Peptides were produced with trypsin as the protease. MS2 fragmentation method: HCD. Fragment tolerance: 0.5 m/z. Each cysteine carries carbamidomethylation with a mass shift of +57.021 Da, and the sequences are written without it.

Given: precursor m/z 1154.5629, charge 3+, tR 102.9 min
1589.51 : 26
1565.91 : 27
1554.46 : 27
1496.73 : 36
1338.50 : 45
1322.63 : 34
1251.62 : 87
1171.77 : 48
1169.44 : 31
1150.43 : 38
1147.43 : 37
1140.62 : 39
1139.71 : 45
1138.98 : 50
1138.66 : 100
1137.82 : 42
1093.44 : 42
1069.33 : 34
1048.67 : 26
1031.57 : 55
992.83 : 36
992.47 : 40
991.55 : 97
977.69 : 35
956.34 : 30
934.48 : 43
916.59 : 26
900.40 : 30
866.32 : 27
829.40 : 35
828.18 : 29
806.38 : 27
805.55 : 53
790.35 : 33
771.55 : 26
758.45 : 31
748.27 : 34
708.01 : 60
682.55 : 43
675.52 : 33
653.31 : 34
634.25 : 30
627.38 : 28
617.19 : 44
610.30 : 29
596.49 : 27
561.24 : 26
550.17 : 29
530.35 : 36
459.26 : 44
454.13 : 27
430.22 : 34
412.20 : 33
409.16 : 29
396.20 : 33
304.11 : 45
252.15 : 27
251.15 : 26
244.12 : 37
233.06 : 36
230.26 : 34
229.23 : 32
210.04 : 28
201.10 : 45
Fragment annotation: 304.11 = y2 | 396.20 = b4-18 | 454.13 = b5-17 | 748.27 = y6 | 805.55 = y7 | 806.38 = y7 M+1 | 916.59 = y8-18 or b9-18 | 934.48 = y8 or b9 | 991.55 = y9 | 992.47 = y9 M+1 | 1138.66 = y10 | 1251.62 = y11 | 1322.63 = y12 | 1496.73 = y29(2+) | 1565.91 = y15 | 1589.51 = y31(2+)
Candidate: GLNEGTQYALSVTALYASGAGDALFGEGTTLEER, 90%
Molecular formula: C150H233N39O55
Theoretical neutral mass: 3460.6634 Da
Mass error: +1.0 ppm
Intensity explained: 30%
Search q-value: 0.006
Measured neutral mass: 3460.667 Da